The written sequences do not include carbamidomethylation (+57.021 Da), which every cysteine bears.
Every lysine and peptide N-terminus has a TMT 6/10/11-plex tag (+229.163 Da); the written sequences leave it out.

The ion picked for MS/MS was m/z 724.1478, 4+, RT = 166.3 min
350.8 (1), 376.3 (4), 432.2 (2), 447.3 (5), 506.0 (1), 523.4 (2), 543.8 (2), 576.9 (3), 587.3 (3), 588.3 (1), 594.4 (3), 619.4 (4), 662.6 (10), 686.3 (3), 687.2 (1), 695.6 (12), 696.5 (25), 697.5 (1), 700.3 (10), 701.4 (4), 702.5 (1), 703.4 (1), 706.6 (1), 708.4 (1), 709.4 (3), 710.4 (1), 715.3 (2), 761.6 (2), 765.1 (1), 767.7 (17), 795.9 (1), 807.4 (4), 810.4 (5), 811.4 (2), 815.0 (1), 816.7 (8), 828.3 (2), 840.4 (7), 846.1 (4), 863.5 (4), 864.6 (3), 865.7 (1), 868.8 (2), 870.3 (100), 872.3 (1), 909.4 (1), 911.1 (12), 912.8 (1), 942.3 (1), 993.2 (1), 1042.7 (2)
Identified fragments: {"376.3": "y1 +K", "447.3": "y2 +A", "594.4": "y3 +F", "709.4": "y4 +D", "810.4": "y5 +T", "662.6": "b12 3+", "695.6": "b13 3+ +V", "767.7": "b15 3+ +TD", "710.4": "y4 iso1", "811.4": "y5 iso1"}
Match: CPYEEHIKLVQEVTDFAK
Certainty: very high
Other candidates: n/a
Modified residues: only the fixed ones | Elemental formula: C123[13C]12H212N27[15N]3O37S | Theoretical neutral mass: 2892.5664 Da | Precursor mass error: -1.5 ppm | Precursor neutral mass: 2892.562 Da

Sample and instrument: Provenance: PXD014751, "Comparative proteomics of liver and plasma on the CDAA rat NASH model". Organism: Rattus norvegicus. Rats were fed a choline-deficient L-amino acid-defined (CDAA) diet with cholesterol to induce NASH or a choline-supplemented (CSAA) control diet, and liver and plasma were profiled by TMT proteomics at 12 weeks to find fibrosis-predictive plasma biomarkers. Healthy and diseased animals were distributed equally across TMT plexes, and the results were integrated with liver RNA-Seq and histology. Sample conditions: strain: Han Wistar (RjHan:WI); time: 12 weeks on diet; diet: CDAA and CSAA animals mixed in one TMT plex. Digestion was done with trypsin. Instrument = Orbitrap Fusion Lumos; fragmentation = CID. Fragments were measured at unit resolution, so match them within 0.5 m/z.